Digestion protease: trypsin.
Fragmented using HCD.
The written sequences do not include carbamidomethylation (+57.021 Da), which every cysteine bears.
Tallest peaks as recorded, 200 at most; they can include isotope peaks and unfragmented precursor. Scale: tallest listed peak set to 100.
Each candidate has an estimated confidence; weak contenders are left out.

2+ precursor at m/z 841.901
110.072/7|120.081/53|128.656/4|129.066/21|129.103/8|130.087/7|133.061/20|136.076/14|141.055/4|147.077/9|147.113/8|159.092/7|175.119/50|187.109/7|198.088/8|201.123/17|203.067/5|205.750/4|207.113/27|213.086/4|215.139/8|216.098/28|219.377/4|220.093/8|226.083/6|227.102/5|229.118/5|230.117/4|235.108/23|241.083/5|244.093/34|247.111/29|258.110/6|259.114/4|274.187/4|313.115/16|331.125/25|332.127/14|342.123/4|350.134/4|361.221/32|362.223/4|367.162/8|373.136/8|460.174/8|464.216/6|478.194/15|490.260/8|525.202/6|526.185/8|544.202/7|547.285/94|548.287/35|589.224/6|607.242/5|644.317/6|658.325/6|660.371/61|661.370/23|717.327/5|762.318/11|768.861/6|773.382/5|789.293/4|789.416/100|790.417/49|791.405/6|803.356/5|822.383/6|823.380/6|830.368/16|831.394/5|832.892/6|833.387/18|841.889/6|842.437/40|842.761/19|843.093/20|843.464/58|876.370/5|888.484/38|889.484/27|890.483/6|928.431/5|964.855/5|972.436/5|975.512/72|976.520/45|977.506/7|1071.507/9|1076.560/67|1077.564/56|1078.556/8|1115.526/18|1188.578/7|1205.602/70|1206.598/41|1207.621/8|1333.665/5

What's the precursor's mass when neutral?
With 1.00728 as the proton mass, (m/z − 1.00728) × 2 = 1681.787 Da.

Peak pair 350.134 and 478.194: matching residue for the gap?
The separation is 128.060, consistent with glutamine (Q) at residue mass 128.059.

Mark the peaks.
789.416 -> y7, 547.285 -> y5, 975.512 -> y9, 1205.602 -> y11, 1076.560 -> y10, 660.371 -> y6, 1077.564 -> y10 iso1, 120.081 -> immonium F, 175.119 -> y1, 790.417 -> y7 iso1, 976.520 -> y9 iso1, 1206.598 -> y11 iso1, 888.484 -> y8, 548.287 -> y5 iso1, 244.093 -> internal N(+0.98)Q, 361.221 -> y3, 216.098 -> internal N(+0.98)Q-CO, 207.113 -> a2, 889.484 -> y8 iso1, 331.125 -> internal SN(+0.98)Q, 661.370 -> y6 iso1, 235.108 -> b2, 833.387 -> prec-NH3²⁺, 201.123 -> internal VE-CO, 313.115 -> internal SN(+0.98)Q-H2O, 478.194 -> b4, 373.136 -> internal N(+0.98)QE, 490.260 -> y4, 187.109 -> internal SV, 1188.578 -> y11-NH3, 832.892 -> prec-H2O²⁺, 890.483 -> y8 iso2, 658.325 -> y12-H2O²⁺, 258.110 -> internal QE, 589.224 -> b5-H2O, 229.118 -> internal VE, 1333.665 -> y12, 203.067 -> internal SN(+0.98), 876.370 -> b8-H2O, 607.242 -> b5, 362.223 -> y3 iso1, 274.187 -> y2, 350.134 -> b3

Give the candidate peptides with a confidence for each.
1. FSN(+0.98)QETSVEIGESVR (confidence 0.99)

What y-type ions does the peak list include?
y1, y2, y3, y4, y5, y6, y7, y8, y9, y10, y11 and y12.

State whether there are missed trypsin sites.
Missed sites: 0.